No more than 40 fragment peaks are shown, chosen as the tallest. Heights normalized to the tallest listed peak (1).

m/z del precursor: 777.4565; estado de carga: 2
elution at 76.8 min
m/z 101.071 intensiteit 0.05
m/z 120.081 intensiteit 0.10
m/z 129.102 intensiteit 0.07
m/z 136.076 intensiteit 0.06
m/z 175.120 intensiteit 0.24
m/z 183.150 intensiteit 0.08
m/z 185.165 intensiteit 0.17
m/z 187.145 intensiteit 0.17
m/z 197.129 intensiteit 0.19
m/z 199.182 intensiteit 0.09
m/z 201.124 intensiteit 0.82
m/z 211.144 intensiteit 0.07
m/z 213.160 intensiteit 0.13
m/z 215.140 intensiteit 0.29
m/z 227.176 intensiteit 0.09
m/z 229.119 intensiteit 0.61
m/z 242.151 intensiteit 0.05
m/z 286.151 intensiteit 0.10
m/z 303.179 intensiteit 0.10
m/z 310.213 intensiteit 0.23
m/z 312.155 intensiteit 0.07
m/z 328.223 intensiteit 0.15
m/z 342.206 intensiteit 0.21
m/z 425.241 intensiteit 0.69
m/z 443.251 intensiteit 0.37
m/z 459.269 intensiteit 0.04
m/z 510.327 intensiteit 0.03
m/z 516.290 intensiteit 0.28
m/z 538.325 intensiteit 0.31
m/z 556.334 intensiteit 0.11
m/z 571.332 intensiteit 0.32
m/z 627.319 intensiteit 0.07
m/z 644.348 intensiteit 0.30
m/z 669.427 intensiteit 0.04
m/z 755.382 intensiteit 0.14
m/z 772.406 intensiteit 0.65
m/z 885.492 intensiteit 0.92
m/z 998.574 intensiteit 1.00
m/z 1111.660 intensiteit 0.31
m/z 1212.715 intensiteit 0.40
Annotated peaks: 101.071 -> immonium Q, 175.120 -> y1, 187.145 -> IT-CO internal, 197.129 -> IT-H2O internal, 199.182 -> II-CO internal, 201.124 -> a2, 215.140 -> IT internal, 227.176 -> II internal, 229.119 -> b2, 242.151 -> IQ internal, 286.151 -> y2-NH3, 303.179 -> y2, 310.213 -> IIT-H2O internal, 328.223 -> IIT internal, 342.206 -> b3, 425.241 -> b4-H2O, 443.251 -> b4, 459.269 -> y4, 516.290 -> y5, 538.325 -> b5-H2O, 556.334 -> b5, 627.319 -> y6-NH3, 644.348 -> y6, 755.382 -> y7-NH3, 772.406 -> y7, 885.492 -> y8, 998.574 -> y9, 1111.660 -> y10, 1212.715 -> y11
Peptide: DIITLLIQQGGVQR - 0.99
PTMs: none
Matched intensity: 89%
Bonds covered: 11 of 13
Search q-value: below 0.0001

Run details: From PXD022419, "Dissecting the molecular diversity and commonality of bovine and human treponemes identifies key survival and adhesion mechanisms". Conditions of this sample: material: cell pellet. Digested with trypsin. Mass spectrometer used: Q Exactive.